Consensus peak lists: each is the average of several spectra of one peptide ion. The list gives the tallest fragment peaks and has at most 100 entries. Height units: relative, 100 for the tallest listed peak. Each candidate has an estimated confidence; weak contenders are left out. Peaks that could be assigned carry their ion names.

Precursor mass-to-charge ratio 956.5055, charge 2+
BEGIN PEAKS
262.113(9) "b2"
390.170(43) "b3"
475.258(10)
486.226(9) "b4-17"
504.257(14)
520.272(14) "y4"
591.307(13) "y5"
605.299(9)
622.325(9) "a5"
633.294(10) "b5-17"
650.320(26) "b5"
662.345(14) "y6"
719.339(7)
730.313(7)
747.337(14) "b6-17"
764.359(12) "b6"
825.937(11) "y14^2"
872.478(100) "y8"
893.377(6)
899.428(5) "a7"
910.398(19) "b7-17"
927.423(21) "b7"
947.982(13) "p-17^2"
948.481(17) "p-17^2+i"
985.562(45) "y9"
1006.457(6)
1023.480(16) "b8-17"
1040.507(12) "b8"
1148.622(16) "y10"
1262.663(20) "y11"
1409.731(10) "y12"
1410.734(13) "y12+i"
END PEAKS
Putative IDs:
- FNQLFNYLPLAAMIEK, high, 99%
Mods: none | Monoisotopic mass: 1910.9964 Da | Bonds covered: 10 of 15 | Residues the ladder does not order: F1-N2, P9-L10, M13-K16

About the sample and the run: In terms of species, the sample is from Zea mays. Fragmented using CID.